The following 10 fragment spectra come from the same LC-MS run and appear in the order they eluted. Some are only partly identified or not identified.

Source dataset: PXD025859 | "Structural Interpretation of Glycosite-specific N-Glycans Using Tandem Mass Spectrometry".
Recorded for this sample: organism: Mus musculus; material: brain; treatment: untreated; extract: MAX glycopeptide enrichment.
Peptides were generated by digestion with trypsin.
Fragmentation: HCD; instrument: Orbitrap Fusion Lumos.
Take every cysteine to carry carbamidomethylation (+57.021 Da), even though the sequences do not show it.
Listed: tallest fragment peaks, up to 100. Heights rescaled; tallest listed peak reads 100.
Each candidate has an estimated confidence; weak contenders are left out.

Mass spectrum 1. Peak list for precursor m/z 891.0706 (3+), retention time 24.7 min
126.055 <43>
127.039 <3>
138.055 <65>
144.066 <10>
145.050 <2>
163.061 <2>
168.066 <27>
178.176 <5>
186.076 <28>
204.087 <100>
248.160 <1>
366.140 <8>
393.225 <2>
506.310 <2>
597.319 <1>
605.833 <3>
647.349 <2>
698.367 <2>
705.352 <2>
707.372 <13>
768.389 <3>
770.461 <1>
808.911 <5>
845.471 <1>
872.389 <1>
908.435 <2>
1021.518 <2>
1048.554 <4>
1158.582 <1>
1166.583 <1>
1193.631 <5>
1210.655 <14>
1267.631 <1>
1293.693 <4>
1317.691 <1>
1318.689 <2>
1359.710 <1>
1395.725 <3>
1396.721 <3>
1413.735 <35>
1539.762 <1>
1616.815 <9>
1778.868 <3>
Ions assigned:
- 248.160: y2 +TK
- 705.352: y6
- 393.225: b4
- 506.310: b5 +I
- 138.055: oxonium HexNAc fragment
- 144.066: oxonium HexNAc fragment
- 168.066: oxonium HexNAc-2H2O
- 186.076: oxonium HexNAc-H2O
- 204.087: oxonium HexNAc
- 366.140: oxonium HexHexNAc
- 605.833: Y0++
- 707.372: Y1++
- 808.911: Y2++
- 1210.655: Y0
- 1413.735: Y1
- 1616.815: Y2
- 1778.868: Y3
Sequence: VGVHIN[Glycan:HexNAc4Hex4]NTQTK
Estimated probability: 0.90
Elemental formula: C107H179N21O57; From protein: Contactin-associated protein-like 2 (Cntnap2, Q9CPW0); Protein's organism: Mus musculus

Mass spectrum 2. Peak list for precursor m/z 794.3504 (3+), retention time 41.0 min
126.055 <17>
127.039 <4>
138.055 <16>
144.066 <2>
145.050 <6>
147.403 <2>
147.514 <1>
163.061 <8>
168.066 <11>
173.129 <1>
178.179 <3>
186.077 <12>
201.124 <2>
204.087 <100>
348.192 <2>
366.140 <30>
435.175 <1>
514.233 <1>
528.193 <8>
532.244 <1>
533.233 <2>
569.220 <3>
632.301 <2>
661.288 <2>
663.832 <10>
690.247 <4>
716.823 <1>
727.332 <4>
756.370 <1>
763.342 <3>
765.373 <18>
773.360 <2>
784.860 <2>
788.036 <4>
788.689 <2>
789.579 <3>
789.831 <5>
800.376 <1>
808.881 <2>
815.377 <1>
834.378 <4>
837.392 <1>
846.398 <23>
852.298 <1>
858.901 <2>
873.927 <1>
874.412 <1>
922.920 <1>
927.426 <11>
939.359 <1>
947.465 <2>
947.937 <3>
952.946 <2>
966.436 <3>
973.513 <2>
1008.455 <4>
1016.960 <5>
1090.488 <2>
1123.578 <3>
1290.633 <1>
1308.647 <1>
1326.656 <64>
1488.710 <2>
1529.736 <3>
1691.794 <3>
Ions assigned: none
Sequence: not identified

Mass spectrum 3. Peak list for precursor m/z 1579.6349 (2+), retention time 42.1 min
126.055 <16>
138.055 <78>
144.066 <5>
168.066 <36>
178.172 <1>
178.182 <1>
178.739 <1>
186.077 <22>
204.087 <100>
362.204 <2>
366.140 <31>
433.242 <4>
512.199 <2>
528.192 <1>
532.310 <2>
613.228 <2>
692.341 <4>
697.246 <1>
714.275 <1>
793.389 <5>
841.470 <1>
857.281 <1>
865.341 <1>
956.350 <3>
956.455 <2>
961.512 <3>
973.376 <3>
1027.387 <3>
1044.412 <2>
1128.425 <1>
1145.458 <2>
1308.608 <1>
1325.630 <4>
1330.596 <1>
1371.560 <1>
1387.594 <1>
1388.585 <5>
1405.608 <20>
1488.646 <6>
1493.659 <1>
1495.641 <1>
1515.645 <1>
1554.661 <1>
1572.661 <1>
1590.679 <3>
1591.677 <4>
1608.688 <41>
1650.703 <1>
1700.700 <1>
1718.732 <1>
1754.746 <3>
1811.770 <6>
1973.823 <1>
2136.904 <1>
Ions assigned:
- 362.204: y3 +TNK
- 433.242: y4 +A
- 532.310: y5 +V
- 692.341: y6 +C
- 793.389: y7 +T
- 956.455: y8 +Y
- 613.228: b5
- 714.275: b6 +T
- 973.376: b8 +CV
- 1044.412: b9 +A
- 1145.458: b10 +T
- 697.246: b6-NH3
- 857.281: b7-NH3
- 956.350: b8-NH3
- 1027.387: b9-NH3
- 1128.425: b10-NH3
- 138.055: oxonium HexNAc fragment
- 144.066: oxonium HexNAc fragment
- 168.066: oxonium HexNAc-2H2O
- 186.077: oxonium HexNAc-H2O
- 204.087: oxonium HexNAc
- 366.140: oxonium HexHexNAc
- 512.199: oxonium HexHexNAcFuc
- 528.192: oxonium Hex2HexNAc
- 1405.608: Y0
- 1608.688: Y1
- 1754.746: Y1+Fuc
- 1811.770: Y2
- 1973.823: Y3
Sequence: DYGNYTCVATNK, glycosylated (about 1753 Da of glycan, composition uncertain)
Estimated probability: 0.90

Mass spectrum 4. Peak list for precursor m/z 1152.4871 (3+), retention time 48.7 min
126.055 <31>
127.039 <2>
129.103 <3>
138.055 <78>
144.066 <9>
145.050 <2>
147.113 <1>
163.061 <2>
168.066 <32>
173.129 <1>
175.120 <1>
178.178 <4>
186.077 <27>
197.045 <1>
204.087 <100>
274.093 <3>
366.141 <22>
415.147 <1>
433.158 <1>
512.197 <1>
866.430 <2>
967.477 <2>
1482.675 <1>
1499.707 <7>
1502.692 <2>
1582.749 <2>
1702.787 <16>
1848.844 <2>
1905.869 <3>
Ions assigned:
- 147.113: y1 +K
- 866.430: y7
- 967.477: y8 +T
- 129.103: y1-H2O
- 173.129: a2
- 138.055: oxonium HexNAc fragment
- 144.066: oxonium HexNAc fragment
- 168.066: oxonium HexNAc-2H2O
- 186.077: oxonium HexNAc-H2O
- 204.087: oxonium HexNAc
- 366.141: oxonium HexHexNAc
- 512.197: oxonium HexHexNAcFuc
- 1499.707: Y0
- 1702.787: Y1
- 1848.844: Y1+Fuc
- 1905.869: Y2
Sequence: SISNMTSQEFVEK, glycosylated (about 1956 Da of glycan, composition uncertain)
Estimated probability: 0.90

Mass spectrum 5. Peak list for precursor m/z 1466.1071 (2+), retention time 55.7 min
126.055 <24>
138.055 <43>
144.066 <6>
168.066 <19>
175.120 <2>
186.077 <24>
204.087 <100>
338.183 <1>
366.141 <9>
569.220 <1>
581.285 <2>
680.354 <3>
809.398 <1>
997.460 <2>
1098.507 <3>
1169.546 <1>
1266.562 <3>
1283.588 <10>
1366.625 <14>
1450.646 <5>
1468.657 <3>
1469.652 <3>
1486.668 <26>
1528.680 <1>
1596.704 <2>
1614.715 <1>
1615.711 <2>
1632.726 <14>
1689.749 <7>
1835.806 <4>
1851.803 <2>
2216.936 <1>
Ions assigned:
- 175.120: y1 +R
- 338.183: y2 +Y
- 581.285: y4 +GW
- 680.354: y5 +V
- 809.398: y6 +E
- 997.460: y8 +GM
- 1098.507: y9 +T
- 1169.546: y10 +A
- 138.055: oxonium HexNAc fragment
- 144.066: oxonium HexNAc fragment
- 168.066: oxonium HexNAc-2H2O
- 186.077: oxonium HexNAc-H2O
- 204.087: oxonium HexNAc
- 366.141: oxonium HexHexNAc
- 1283.588: Y0
- 1486.668: Y1
- 1632.726: Y1+Fuc
- 1689.749: Y2
- 1835.806: Y2+Fuc
- 1851.803: Y3
Sequence: N[Glycan:HexNAc5Hex3Fuc1]ATGMEVGWYR
Estimated probability: 0.90
Elemental formula: C120H187N21O61S

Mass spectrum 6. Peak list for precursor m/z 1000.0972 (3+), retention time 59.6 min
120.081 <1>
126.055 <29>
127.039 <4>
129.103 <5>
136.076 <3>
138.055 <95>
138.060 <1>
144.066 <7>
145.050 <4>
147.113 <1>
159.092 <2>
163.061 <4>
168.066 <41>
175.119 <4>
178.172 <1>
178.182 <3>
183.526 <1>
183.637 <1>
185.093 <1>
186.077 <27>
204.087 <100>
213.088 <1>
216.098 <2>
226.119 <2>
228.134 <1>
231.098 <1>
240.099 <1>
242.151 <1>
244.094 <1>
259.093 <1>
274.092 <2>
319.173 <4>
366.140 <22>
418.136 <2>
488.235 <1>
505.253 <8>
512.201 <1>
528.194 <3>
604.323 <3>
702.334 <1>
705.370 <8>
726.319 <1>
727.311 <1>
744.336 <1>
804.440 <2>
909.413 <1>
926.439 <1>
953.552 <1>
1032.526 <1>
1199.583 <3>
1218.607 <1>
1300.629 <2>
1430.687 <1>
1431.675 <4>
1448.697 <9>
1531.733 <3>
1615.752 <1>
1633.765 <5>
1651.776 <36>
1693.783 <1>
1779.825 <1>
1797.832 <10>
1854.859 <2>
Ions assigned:
- 175.119: y1 +R
- 319.173: y3 +GS
- 505.253: y4 +W
- 604.323: y5 +V
- 705.370: y6 +T
- 804.440: y7 +V
- 1032.526: y9 +NN
- 1218.607: y10 +W
- 231.098: b2 +ET
- 744.336: b6
- 213.088: b2-H2O
- 726.319: b6-H2O
- 727.311: b6-NH3
- 926.439: b8-H2O
- 138.055: oxonium HexNAc fragment
- 144.066: oxonium HexNAc fragment
- 168.066: oxonium HexNAc-2H2O
- 186.077: oxonium HexNAc-H2O
- 204.087: oxonium HexNAc
- 366.140: oxonium HexHexNAc
- 512.201: oxonium HexHexNAcFuc
- 528.194: oxonium Hex2HexNAc
- 1448.697: Y0
- 1651.776: Y1
- 1797.832: Y1+Fuc
- 1854.859: Y2
- 159.092: imm W
Sequence: ETWNNVTVWGSR plus an N-glycan near 1550 Da; its composition is open
Estimated probability: 0.90

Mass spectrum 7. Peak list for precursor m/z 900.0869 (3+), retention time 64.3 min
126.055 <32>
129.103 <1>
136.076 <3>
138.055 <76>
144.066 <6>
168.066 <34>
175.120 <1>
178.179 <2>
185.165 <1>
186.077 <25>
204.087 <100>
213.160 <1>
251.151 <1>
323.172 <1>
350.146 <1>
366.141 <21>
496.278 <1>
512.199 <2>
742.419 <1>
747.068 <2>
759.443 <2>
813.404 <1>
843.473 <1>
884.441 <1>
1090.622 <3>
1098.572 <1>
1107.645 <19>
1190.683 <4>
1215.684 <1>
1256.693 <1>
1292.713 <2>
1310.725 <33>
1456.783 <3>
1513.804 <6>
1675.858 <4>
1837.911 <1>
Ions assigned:
- 496.278: y4
- 213.160: b2 +VL
- 759.443: b7
- 129.103: y1-H2O
- 742.419: b7-NH3
- 843.473: b8-NH3
- 185.165: a2
- 138.055: oxonium HexNAc fragment
- 144.066: oxonium HexNAc fragment
- 168.066: oxonium HexNAc-2H2O
- 186.077: oxonium HexNAc-H2O
- 204.087: oxonium HexNAc
- 366.141: oxonium HexHexNAc
- 512.199: oxonium HexHexNAcFuc
- 1107.645: Y0
- 1310.725: Y1
- 1456.783: Y1+Fuc
- 1513.804: Y2
- 1675.858: Y3
- 1837.911: Y4
Sequence: VLTLANFTTK with an N-glycan of about 1591 Da, composition not settled
Estimated probability: 0.90

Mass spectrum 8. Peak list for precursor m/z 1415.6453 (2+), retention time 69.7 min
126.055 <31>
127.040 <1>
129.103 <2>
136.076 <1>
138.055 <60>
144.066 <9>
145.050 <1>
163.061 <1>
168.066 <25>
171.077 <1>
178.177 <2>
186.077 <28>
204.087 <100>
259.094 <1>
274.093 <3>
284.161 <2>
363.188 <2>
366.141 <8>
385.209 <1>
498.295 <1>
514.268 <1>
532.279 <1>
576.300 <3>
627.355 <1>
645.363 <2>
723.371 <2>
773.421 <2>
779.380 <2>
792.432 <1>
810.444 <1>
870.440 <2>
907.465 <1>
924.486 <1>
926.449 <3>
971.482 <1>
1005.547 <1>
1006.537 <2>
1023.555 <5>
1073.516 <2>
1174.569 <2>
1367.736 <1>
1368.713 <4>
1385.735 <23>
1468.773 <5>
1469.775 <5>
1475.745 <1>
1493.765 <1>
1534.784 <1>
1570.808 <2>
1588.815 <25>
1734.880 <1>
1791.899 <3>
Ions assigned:
- 363.188: y3 +SEK
- 576.300: y5 +NV
- 723.371: y6 +F
- 870.440: y7 +F
- 971.482: y8 +T
- 810.444: b7
- 924.486: b8 +N
- 1023.555: b9 +V
- 129.103: y1-H2O
- 284.161: b3-H2O
- 498.295: b5-H2O
- 645.363: b6-H2O
- 792.432: b7-H2O
- 907.465: b8-NH3
- 1005.547: b9-H2O
- 1006.537: b9-NH3
- 138.055: oxonium HexNAc fragment
- 144.066: oxonium HexNAc fragment
- 168.066: oxonium HexNAc-2H2O
- 186.077: oxonium HexNAc-H2O
- 204.087: oxonium HexNAc
- 366.141: oxonium HexHexNAc
- 1385.735: Y0
- 1588.815: Y1
- 1734.880: Y1+Fuc
- 1791.899: Y2
Sequence: LSTLTFFN[Glycan:HexNAc4Hex3Fuc1]VSEK
Estimated probability: 0.90
Elemental formula: C120H192N18O59

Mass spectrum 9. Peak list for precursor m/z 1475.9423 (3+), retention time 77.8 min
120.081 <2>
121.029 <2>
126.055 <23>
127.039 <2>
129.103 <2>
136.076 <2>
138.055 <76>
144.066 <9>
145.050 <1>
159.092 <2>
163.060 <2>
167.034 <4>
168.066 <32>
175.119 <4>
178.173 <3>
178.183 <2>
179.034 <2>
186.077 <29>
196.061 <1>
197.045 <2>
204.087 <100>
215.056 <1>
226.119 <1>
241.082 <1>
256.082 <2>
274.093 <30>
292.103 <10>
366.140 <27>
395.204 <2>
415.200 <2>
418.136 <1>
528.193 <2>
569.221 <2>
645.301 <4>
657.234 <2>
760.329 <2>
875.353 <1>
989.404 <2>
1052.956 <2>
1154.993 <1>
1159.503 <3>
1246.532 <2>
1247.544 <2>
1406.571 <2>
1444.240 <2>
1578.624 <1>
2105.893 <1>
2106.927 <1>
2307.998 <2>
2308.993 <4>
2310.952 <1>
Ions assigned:
- 175.119: y1 +R
- 395.204: y3 +GY
- 645.301: y5 +SY
- 760.329: y6 +D
- 875.353: y7 +D
- 989.404: y8 +N
- 1159.503: y10 +GL
- 1246.532: y11 +S
- 1406.571: y12 +C
- 415.200: b3 +LDW
- 138.055: oxonium HexNAc fragment
- 144.066: oxonium HexNAc fragment
- 168.066: oxonium HexNAc-2H2O
- 186.077: oxonium HexNAc-H2O
- 204.087: oxonium HexNAc
- 366.140: oxonium HexHexNAc
- 528.193: oxonium Hex2HexNAc
- 1052.956: Y0++
- 2307.998: Y1
- 136.076: imm Y
- 159.092: imm W
- 1247.544: y11 M+1
- 2308.993: Y1 M+1
Sequence: LDWLGNCSGLNDDSYGYR plus an N-glycan near 2321 Da; its composition is open
Estimated probability: 0.90

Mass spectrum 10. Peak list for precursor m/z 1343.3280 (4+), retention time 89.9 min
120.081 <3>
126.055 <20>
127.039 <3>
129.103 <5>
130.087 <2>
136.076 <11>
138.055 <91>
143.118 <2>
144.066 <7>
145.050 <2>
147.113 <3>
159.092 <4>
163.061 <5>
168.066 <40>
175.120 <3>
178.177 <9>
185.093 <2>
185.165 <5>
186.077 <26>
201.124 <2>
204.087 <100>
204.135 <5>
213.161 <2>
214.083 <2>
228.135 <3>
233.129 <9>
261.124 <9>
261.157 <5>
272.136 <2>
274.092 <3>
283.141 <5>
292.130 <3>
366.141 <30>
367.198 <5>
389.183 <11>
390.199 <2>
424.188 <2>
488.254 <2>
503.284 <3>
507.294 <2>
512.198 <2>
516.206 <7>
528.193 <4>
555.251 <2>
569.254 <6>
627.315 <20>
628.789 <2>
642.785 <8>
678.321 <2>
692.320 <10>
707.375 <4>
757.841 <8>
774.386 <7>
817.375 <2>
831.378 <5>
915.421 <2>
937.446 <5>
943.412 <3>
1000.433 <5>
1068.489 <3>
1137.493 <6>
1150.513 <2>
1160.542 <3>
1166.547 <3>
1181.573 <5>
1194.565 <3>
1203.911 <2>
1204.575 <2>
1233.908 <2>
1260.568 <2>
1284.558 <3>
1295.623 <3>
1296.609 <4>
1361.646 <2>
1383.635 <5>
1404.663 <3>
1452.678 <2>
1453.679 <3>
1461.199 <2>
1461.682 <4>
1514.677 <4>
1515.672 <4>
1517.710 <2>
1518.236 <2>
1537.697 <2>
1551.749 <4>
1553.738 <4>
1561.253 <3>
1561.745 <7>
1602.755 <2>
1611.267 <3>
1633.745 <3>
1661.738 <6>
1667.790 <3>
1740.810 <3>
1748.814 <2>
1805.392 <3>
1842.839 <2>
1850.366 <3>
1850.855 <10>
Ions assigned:
- 147.113: y1 +K
- 204.135: y2 +G
- 367.198: y3 +Y
- 627.315: y5 +PY
- 774.386: y6 +F
- 937.446: y7 +Y
- 1068.489: y8 +M
- 1181.573: y9 +L
- 1296.609: y10 +D
- 1553.738: y13 +GSI
- 1667.790: y14 +N
- 272.136: b2 +RD
- 516.206: b4 +ED
- 943.412: b8
- 1000.433: b9 +G
- 1137.493: b10 +H
- 569.254: b10++
- 1284.558: b11 +F
- 642.785: b11++
- 1383.635: b12 +V
- 692.320: b12++
- 1514.677: b13 +M
- 757.841: b13++
- 1661.738: b14 +F
- 831.378: b14++
- 915.421: b16++ +PA
- 129.103: y1-H2O
- 130.087: y1-NH3
- 1633.745: a14
- 138.055: oxonium HexNAc fragment
- 144.066: oxonium HexNAc fragment
- 168.066: oxonium HexNAc-2H2O
- 186.077: oxonium HexNAc-H2O
- 204.087: oxonium HexNAc
- 366.141: oxonium HexHexNAc
- 512.198: oxonium HexHexNAcFuc
- 528.193: oxonium Hex2HexNAc
- 1233.908: Y1+++
- 1748.814: Y0++
- 201.124: int SI
- 228.135: int NL
- 233.129: int PY-CO
- 261.124: int PY
- 283.141: int PAN
- 424.188: int PYY
- 120.081: imm F
- 136.076: imm Y
- 1515.672: b13 M+1
Sequence: RDEDAENLGHFVMFPANGSIDLMYFPYYGK, glycosylated (about 1874 Da of glycan, composition uncertain)
Estimated probability: 0.90